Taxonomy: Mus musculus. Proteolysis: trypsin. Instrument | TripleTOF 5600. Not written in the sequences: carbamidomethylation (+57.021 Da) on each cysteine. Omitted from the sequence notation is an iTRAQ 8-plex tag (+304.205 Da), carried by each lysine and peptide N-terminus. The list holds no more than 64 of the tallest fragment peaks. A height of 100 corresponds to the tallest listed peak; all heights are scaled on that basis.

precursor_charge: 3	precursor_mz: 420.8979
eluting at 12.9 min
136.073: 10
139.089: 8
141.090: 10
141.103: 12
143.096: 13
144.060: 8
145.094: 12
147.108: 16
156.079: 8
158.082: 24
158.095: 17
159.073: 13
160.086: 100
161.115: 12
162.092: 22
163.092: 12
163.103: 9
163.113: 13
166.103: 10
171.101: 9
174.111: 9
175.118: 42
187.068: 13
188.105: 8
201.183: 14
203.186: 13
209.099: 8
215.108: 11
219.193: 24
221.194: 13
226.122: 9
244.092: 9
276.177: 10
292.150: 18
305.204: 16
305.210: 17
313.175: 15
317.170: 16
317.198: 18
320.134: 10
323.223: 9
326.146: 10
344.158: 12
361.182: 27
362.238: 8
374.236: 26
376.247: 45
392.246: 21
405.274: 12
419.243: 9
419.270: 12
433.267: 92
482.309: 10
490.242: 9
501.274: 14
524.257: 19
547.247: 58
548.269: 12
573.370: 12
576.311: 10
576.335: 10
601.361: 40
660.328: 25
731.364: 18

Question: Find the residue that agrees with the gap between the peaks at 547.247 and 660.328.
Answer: The residue matching the gap of 113.081 is leucine or isoleucine (L/I), residue mass 113.084.

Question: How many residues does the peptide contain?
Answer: Number of residues: 10.

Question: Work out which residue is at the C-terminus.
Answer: Residue: arginine (R).

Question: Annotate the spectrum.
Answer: [(433.27, "b2"), (547.25, "y5"), (376.25, "b1"), (175.12, "y1"), (601.36, "b4"), (361.18, "y3"), (660.33, "y6"), (731.36, "y7"), (158.10, "y1-NH3"), (305.21, "tag ion"), (405.27, "a2"), (344.16, "y3-NH3"), (244.09, "int. GEG")]

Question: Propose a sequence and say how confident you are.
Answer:
* AGPALGEGER, 99%